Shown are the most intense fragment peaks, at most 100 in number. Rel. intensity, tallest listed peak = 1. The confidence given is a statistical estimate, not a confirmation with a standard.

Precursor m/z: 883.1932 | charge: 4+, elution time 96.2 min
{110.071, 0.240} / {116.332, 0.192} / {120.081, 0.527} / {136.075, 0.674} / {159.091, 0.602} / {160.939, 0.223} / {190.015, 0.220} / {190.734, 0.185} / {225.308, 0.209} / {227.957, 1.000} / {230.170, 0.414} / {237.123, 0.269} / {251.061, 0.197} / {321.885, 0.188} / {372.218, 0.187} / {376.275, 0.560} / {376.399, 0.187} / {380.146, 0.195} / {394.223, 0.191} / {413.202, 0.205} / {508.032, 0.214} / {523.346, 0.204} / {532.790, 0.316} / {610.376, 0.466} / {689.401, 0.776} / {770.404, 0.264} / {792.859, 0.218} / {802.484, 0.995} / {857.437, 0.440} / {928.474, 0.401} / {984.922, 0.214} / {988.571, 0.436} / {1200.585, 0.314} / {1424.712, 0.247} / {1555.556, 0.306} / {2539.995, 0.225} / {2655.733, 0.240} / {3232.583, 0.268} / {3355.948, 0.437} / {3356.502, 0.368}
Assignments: {"376.275": "y1", "523.346": "y2", "610.376": "y3", "770.404": "y4", "857.437": "y5", "928.474": "y6", "1200.585": "y9", "689.401": "b5", "802.484": "b6", "988.571": "b7", "1424.712": "b11", "380.146": "int TYD", "120.081": "immonium F", "136.075": "immonium Y", "159.091": "immonium W", "230.170": "cleaved tag"}
Putative peptide: [TMT6plex]-SGTTLLWGTYDITYIASDAAGNTASC[Carbamidomethyl]SFK[TMT6plex]
Estimated confidence: 90%
Modified residues: a TMT 6/10/11-plex tag on the N-terminus, carbamidomethylation on C26 and a TMT 6/10/11-plex tag on K29 | Formula: C151[13C]8H243N35[15N]2O51S | Calculated mass: 3528.7488 Da | Precursor error: -1.5 ppm | Share of listed intensity explained: 54% | Bonds covered: 11 of 28 | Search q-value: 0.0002 | Measured neutral mass: 3528.744 Da | Order not shown by the fragments: S1-L5, G8-D11, I12-A20, G21-T23

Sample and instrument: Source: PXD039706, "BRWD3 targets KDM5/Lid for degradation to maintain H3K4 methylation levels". Organism: Drosophila melanogaster. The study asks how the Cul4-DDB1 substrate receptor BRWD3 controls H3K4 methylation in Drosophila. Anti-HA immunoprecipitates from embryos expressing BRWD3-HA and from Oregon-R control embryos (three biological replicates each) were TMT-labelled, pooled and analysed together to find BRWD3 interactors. Recorded for this sample: material: embryos; time: 18-24 h after egg laying; extract: anti-HA immunoprecipitation; mixed conditions: BRWD3-HA IP and Oregon-R control IP, 3 replicates each. The peptides come from proteins digested with trypsin. Instrument: Orbitrap Fusion; fragmentation: HCD.